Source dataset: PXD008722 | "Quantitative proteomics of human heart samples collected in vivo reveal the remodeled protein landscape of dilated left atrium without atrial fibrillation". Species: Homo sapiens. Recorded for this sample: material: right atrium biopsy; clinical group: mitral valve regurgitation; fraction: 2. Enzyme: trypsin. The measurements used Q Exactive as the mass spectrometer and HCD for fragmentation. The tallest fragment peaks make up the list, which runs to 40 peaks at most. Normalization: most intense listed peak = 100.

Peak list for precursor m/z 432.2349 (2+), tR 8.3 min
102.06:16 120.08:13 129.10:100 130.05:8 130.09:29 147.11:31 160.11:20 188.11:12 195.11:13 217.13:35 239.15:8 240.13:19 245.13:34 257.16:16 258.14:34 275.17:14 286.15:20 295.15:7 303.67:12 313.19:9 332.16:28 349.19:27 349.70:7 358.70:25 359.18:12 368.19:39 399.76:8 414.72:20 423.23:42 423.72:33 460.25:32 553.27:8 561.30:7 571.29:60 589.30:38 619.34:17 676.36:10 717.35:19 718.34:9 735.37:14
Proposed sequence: KSEMLQK (40%); else PFSGSIQK (10%); else something else (50%)
The fragments do not clearly separate these candidates.
Precursor neutral mass: 862.455 Da
Peak assignments under the best match:
102.06 16 imm E
120.08 13 unassigned
129.10 100 y1-H2O
130.05 8 unassigned
130.09 29 y1-NH3
147.11 31 y1
160.11 20 unassigned
188.11 12 unassigned
195.11 13 unassigned
217.13 35 internal-ML-CO
239.15 8 unassigned
240.13 19 unassigned
245.13 34 internal-ML
257.16 16 y2-H2O
258.14 34 y2-NH3
275.17 14 y2
286.15 20 b5-H2O^2
295.15 7 b5^2
303.67 12 unassigned
313.19 9 unassigned
332.16 28 unassigned
349.19 27 unassigned
349.70 7 unassigned
358.70 25 unassigned
359.18 12 b6^2
368.19 39 y6^2
399.76 8 unassigned
414.72 20 unassigned
423.23 42 precursor-H2O^2
423.72 33 precursor-NH3^2
460.25 32 unassigned
553.27 8 unassigned
561.30 7 a5
571.29 60 b5-H2O
589.30 38 b5
619.34 17 unassigned
676.36 10 unassigned
717.35 19 b6
718.34 9 y6-NH3
735.37 14 y6